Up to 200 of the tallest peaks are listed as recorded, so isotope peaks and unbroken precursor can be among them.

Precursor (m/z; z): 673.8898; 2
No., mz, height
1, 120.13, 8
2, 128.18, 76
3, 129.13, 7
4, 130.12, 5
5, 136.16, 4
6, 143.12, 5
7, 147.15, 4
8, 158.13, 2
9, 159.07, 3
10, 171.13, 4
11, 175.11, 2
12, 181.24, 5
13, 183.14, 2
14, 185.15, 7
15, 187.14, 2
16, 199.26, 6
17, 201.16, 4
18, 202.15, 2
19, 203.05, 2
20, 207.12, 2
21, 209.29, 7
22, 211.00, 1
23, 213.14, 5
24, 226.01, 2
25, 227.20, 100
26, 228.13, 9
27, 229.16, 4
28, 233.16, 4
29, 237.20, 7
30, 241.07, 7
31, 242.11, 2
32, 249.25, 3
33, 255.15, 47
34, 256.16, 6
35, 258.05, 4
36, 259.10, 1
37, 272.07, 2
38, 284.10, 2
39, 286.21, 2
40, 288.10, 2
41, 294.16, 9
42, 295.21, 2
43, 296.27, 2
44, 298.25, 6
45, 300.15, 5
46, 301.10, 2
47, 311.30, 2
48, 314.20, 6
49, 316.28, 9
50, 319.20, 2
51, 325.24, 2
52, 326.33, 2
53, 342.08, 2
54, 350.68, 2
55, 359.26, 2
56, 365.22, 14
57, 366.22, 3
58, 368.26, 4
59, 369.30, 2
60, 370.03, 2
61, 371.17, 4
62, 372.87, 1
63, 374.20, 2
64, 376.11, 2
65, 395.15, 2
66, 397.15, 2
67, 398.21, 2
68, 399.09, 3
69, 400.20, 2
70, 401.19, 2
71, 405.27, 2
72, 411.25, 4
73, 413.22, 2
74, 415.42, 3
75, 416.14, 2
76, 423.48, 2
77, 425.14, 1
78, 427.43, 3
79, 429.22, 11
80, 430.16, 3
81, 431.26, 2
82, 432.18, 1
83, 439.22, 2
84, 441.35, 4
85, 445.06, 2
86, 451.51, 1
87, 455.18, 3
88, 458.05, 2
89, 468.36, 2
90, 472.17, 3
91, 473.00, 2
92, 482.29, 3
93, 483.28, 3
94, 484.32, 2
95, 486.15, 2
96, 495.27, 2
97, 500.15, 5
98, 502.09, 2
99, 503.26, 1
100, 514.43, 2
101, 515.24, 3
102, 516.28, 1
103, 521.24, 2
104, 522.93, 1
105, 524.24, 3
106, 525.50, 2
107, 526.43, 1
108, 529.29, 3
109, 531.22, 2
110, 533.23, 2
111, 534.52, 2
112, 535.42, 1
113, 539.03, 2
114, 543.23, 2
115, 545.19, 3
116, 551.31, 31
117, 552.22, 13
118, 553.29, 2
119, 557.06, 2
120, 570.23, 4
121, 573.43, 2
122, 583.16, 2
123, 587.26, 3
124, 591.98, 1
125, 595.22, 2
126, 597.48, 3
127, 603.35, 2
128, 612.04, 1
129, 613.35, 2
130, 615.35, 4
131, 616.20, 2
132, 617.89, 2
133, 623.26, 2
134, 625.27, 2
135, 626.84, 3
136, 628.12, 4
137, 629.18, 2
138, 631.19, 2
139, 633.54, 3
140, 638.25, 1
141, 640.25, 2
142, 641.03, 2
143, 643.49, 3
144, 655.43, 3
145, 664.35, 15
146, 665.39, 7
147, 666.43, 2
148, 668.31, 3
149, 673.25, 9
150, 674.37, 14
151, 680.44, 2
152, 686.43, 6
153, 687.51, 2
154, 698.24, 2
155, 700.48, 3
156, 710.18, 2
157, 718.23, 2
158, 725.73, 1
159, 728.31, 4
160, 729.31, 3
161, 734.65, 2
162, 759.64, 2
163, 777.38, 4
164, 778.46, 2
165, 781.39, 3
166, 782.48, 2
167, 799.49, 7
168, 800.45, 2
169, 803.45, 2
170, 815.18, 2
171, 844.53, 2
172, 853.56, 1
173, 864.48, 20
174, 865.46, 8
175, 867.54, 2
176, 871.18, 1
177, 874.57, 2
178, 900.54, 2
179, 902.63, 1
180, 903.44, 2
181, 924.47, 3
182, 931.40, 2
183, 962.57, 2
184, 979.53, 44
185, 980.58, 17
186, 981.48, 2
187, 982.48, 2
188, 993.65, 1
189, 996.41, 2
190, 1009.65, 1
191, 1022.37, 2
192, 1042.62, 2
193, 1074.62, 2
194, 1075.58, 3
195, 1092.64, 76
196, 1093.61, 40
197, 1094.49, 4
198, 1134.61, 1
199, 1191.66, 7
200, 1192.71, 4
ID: (ac)-LVLDSIIWAFK
Confidence: leaning
Observed mass: 1345.765 Da
Ion assignments: 227.20 [a2+], 1092.64 [y9+], 128.18 [a1+], 255.15 [b2+], 979.53 [y8+], 1093.61 [y9+ M+1], 551.31 [y4+], 864.48 [y7+], 980.58 [y8+ M+1], 664.35 [y5+], 365.22 [y3+], 552.22 [y4+ M+1], 294.16 [y2+], 120.13 [Imm-F], 865.46 [y7+ M+1], 237.20 [b2-H2O+], 1191.66 [y10+], 147.15 [y1+], 1192.71 [y10+ M+1], 777.38 [y6+], 368.26 [b3+], 570.23 [b5+], 1075.58 [y9-NH3+], 159.07 [Imm-W], 366.22 [y3+ M+1], 533.23 [y4-H2O+]

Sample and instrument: The study's record names Homo sapiens and Mus musculus. Proteolytic enzyme: trypsin. Fragmentation was carried out by HCD, with Orbitrap Fusion Lumos as the instrument. MS2 resolution: low (0.5 m/z tolerance).